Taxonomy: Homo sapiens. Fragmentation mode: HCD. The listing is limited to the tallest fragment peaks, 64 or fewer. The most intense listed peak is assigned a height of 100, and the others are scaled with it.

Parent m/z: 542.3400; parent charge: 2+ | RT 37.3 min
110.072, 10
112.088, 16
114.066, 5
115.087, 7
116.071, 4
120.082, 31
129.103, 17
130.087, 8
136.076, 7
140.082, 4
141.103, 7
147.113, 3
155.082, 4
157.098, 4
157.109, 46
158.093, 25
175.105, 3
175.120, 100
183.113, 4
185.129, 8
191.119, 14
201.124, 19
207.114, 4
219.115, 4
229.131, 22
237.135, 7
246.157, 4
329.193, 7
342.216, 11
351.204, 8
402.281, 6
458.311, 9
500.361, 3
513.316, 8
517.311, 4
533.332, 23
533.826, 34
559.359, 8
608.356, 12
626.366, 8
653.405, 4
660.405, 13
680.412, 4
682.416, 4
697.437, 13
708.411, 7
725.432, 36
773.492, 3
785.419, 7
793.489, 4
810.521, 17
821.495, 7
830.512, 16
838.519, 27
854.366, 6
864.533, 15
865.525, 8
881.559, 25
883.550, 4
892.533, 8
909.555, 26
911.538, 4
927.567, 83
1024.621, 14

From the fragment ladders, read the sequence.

Precursor record: m/z 542.3400 | charge 2+ | neutral mass 1082.665 Da.

y series, read from the C-terminus, beginning at water plus a proton (19.018):
y1 175.120: +156.102 = R
y2 246.157: +71.037 = A
y4 458.311: +212.154 = a gap consistent with L/I + V
y5 559.359: +101.048 = T
y6 660.405: +101.046 = T
y7 773.492: +113.087 = L/I
y8 830.512: +57.020 = G
y9 927.567: +97.055 = P
The last y ion falls 156.11 short of MH+, which corresponds to R

With a proton (1.007) as the starting point, the b ladder from the N-terminus reads:
b? 626.366: +625.359 = a gap (residues unknown)
b? 725.432: +99.066 = V
b? 838.519: +113.087 = L/I
b? 909.555: +71.036 = A
From the last b ion up to MH+ less water: 156.11 = R

The peptide RPGLTTVLAR is the match, with a theoretical mass of 1082.656 Da. The mass differences alone cannot distinguish L from I.

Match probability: 99%
Fragment assignments:
m/z 175.120: y1
m/z 246.157: y2
m/z 458.311: y4
m/z 559.359: y5
m/z 660.405: y6
m/z 773.492: y7
m/z 830.512: y8
m/z 927.567: y9
m/z 626.366: b6
m/z 725.432: b7
m/z 838.519: b8
m/z 909.555: b9
m/z 157.109: y1-18
m/z 158.093: y1-17
m/z 229.131: y2-17
m/z 342.216: y3-17
m/z 237.135: b2-17
m/z 608.356: b6-18
m/z 708.411: b7-17
m/z 821.495: b8-17
m/z 892.533: b9-17
m/z 697.437: a7
m/z 810.521: a8
m/z 881.559: a9
m/z 533.332: precursor-18(2+)
m/z 533.826: precursor-17(2+)
m/z 155.082: internal PG
m/z 183.113: internal TV-18
m/z 185.129: internal LA
m/z 201.124: internal TV
m/z 112.088: Imm-R-17